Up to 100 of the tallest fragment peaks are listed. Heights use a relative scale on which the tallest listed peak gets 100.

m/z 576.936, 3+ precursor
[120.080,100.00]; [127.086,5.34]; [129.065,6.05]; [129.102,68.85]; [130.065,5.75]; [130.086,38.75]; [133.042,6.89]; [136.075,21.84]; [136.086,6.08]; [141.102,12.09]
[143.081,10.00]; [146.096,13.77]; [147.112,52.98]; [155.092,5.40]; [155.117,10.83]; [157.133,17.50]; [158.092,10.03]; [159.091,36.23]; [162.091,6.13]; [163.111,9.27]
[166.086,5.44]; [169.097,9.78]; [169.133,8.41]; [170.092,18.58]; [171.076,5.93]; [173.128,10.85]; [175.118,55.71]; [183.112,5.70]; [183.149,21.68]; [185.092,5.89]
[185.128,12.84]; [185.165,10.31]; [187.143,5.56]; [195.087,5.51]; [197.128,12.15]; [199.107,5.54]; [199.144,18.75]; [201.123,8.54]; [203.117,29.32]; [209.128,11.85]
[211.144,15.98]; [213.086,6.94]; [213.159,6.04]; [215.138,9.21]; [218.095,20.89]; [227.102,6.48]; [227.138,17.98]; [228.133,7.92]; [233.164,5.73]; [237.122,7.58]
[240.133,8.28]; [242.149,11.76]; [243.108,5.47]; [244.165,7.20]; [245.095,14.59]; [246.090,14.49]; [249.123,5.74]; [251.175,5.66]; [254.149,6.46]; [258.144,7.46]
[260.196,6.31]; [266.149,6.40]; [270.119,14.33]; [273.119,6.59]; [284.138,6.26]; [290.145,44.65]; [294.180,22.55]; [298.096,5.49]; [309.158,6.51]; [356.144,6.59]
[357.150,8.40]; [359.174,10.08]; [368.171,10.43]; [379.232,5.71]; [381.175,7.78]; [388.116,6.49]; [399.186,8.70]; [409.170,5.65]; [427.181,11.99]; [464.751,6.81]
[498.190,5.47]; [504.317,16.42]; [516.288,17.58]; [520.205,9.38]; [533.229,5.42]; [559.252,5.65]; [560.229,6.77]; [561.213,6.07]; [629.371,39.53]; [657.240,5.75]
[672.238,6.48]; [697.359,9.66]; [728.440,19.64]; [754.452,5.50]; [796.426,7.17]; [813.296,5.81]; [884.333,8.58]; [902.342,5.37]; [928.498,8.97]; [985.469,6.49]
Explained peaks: 120.080 imm(F), 129.102 y1-H2O, 147.112 y1, 130.086 y1-NH3, 159.091 imm(W), 203.117 a2, 294.180 y2, 504.317 y4, 368.171 b3, 520.205 b9^2, 884.333 b8-H2O, 133.042 imm(C(cam)), 813.296 b7-H2O, 657.240 b5, 902.342 b8
Candidate: (+26.02)-GFHC(+57.02)ESSAHWPIFK
Probability: 80%
Other candidates: none
Neutral mass: 1727.786 Da

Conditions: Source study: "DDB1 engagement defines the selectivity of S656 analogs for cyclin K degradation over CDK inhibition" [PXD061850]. The sample comes from Homo sapiens. The enzyme used for digestion was trypsin. Precursors were fragmented using HCD; instrument: Q Exactive HF.